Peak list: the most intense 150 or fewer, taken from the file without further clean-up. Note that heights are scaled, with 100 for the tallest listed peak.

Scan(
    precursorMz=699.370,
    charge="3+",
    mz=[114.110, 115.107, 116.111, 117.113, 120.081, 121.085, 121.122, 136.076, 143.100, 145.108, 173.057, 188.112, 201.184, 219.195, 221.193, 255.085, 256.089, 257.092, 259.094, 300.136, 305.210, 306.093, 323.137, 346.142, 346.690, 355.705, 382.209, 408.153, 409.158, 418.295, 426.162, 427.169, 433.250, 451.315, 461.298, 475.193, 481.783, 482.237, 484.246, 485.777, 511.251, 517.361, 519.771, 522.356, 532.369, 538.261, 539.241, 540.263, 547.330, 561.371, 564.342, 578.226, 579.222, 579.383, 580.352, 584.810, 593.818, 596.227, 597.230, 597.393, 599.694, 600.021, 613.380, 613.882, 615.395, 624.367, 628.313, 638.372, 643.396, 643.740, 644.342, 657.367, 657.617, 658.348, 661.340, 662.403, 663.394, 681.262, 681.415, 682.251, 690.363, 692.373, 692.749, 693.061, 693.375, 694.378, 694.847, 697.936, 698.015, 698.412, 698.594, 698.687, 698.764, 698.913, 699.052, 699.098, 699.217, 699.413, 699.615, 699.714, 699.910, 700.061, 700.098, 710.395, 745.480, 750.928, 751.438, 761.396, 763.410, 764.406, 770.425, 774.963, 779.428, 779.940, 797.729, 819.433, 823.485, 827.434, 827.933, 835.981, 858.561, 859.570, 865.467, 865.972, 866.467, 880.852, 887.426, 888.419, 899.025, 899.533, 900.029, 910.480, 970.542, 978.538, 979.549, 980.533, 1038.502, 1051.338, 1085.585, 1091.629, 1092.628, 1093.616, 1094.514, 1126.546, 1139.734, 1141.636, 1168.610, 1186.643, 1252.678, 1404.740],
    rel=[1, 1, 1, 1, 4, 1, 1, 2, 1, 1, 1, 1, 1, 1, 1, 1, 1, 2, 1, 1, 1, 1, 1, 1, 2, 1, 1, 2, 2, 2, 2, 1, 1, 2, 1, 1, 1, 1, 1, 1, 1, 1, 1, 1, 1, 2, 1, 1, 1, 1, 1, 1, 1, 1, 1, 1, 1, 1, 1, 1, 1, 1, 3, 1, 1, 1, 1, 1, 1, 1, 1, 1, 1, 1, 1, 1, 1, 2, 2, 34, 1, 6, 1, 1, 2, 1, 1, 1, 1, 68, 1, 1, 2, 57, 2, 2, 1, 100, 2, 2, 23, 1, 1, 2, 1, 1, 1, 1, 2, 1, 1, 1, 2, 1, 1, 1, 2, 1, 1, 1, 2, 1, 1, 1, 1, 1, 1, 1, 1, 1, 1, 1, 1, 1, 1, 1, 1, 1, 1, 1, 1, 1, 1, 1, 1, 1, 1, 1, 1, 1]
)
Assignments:
mz,ion
114.11,tag reporter
115.11,tag reporter
116.11,tag reporter
117.11,tag reporter
121.12,tag reporter
136.08,Y immonium
305.21,cleaved tag
346.69,y6^2
382.21,y7^2
482.24,y4
628.31,y11-H2O^2
692.37,y6
693.38,y6+i
694.38,y6+2i
710.40,b3
763.41,y7
823.49,b4
910.48,y8
970.54,b5
1085.59,b6
1126.55,y10
1168.61,b7-H2O
1186.64,b7
1404.74,b9
Interpretation: (+304.21)-ELYLFDTFAPIGSYR
Confidence in the match: very strong
Chemical formula: C93[13C]7H146N21[15N]O27; Calculated monoisotopic mass: 2095.0933 Da; Share of listed intensity explained: 7%; Taxon: Phaeodactylum tricornutum

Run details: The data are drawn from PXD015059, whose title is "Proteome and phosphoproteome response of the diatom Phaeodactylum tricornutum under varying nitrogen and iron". The specimen is from Phaeodactylum tricornutum. The sample: material: cells. Protease: trypsin. The instrument was LTQ Orbitrap Velos.